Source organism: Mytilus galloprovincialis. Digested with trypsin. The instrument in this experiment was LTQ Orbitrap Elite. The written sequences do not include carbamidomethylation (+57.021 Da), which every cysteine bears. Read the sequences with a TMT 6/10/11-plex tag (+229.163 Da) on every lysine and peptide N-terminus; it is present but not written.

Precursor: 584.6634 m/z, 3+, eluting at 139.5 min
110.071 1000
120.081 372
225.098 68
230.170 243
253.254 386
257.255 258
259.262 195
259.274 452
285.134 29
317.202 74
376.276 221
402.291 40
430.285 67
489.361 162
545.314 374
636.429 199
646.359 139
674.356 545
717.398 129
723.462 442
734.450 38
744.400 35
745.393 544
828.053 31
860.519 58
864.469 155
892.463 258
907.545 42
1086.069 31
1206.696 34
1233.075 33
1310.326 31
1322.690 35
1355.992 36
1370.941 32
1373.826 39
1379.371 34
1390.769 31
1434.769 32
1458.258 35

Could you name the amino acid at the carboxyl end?
Lysine, symbol K.

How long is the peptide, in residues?
Its length is 11 residues.

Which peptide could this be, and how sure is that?
1. SIDEAFHSFLK, probability 99%

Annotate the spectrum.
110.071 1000 imm. H
120.081 372 imm. F
225.098 68 HS internal
230.170 243 cleaved tag
253.254 386 unassigned
257.255 258 unassigned
259.262 195 unassigned
259.274 452 unassigned
285.134 29 FH internal
317.202 74 b1
376.276 221 y1
402.291 40 a2
430.285 67 b2
489.361 162 y2
545.314 374 b3
636.429 199 y3
646.359 139 a4
674.356 545 b4
717.398 129 a5
723.462 442 y4
734.450 38 unassigned
744.400 35 unassigned
745.393 544 b5
828.053 31 unassigned
860.519 58 y5
864.469 155 a6
892.463 258 b6
907.545 42 unassigned
1086.069 31 unassigned
1206.696 34 unassigned
1233.075 33 unassigned
1310.326 31 unassigned
1322.690 35 y9
1355.992 36 unassigned
1370.941 32 unassigned
1373.826 39 unassigned
1379.371 34 unassigned
1390.769 31 unassigned
1434.769 32 unassigned
1458.258 35 unassigned